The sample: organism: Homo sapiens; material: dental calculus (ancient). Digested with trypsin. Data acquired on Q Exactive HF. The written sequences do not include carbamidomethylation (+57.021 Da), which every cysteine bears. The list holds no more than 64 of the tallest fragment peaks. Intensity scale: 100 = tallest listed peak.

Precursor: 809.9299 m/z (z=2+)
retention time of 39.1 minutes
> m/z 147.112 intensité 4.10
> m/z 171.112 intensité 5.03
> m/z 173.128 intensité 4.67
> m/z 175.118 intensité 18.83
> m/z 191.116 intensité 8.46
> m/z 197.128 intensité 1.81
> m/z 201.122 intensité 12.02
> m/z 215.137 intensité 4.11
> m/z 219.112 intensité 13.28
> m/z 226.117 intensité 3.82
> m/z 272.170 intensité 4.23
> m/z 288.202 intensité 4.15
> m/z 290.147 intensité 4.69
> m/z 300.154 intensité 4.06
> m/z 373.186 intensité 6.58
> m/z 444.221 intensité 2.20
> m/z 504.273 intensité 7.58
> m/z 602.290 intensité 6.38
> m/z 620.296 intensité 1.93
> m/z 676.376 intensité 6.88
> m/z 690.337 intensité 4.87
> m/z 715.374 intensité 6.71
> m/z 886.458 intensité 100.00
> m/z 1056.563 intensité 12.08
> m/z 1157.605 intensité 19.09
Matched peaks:
147.112  y1+
504.273  y5+
690.337  y7+
886.458  y9+
1056.563  y11+
1157.605  y12+
219.112  b2+
290.147  b3+
620.296  b7+
373.186  b4-H2O+
444.221  b5-H2O+
602.290  b7-H2O+
715.374  b8-H2O+
191.116  a2+
171.112  int. GI
197.128  int. PV
Match: AFATATGIPVADTQAGK 0.99
Molecular formula: C71H115N19O24
Monoisotopic mass: 1617.8362 Da
Precursor mass error: +5.6 ppm
Explained intensity: 77%
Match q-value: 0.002
Neutral mass: 1617.845 Da
Order not fixed by the main ion series: A1-F2, T4-A5, P9-V10, A11-D12, T13-G16